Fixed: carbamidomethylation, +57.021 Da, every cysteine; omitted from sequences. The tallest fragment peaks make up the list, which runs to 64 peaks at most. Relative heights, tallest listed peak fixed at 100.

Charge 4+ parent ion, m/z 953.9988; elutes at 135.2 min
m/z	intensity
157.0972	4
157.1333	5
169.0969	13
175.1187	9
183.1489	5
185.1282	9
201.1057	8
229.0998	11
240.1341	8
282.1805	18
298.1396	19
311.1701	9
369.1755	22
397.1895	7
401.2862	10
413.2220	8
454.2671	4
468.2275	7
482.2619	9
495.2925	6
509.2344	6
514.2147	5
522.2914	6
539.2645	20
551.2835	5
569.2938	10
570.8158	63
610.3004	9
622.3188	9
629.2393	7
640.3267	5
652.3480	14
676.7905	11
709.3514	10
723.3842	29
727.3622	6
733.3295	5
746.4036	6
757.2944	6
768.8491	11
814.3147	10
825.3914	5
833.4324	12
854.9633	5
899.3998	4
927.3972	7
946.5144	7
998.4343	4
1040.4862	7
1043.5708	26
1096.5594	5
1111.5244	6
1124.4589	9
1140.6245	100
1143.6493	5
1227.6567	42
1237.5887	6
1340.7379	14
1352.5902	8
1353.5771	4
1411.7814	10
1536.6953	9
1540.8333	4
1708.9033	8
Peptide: ALPMPAAAPESAEDQGLLALGTPAEALSPPLSTEDLIR
Match confidence: good
Lower-ranked matches: none close
Modifications: none
Cleavages seen: 18 of 37
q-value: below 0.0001
Residues the ladder does not order: A1-L2, P5-A7, P9-G16, L17-T22, P23-A24, T33-D35
Assigned peaks: a2 (157.1333); internal PA (169.0969); y1 (175.1187); b2 (185.1282); internal PM-CO (201.1057); internal PM (229.0998); internal PAA (240.1341); b3 (282.1805); internal APE (298.1396); internal PAAA (311.1701); internal AAPE (369.1755); internal PMPA (397.1895); y3 (401.2862); b4 (413.2220); internal PMPAA (468.2275); internal PAEAL (482.2619); internal PESAE (514.2147); y9++ (522.2914); internal PMPAAA (539.2645); internal PAEALS (569.2938); y10++ (570.8158); internal PESAED (629.2393); b7 (652.3480); b8 (723.3842); y6 (746.4036); y7 (833.4324); y16++ (854.9633); y8 (946.5144); y9 (1043.5708); y10 (1140.6245); y11 (1227.6567); y12 (1340.7379); y13 (1411.7814); b16 (1536.6953); y14 (1540.8333); y16 (1708.9033)

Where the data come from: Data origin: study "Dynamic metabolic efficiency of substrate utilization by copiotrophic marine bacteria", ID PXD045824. Species in the dataset: Alteromonas macleodii and Ruegeria pomeroyi DSS-3. The sample: strain: DSS-3; material: cells; medium: glucose + acetate. Enzymatic digestion was performed using trypsin. What were the spectra measured on? Orbitrap Fusion.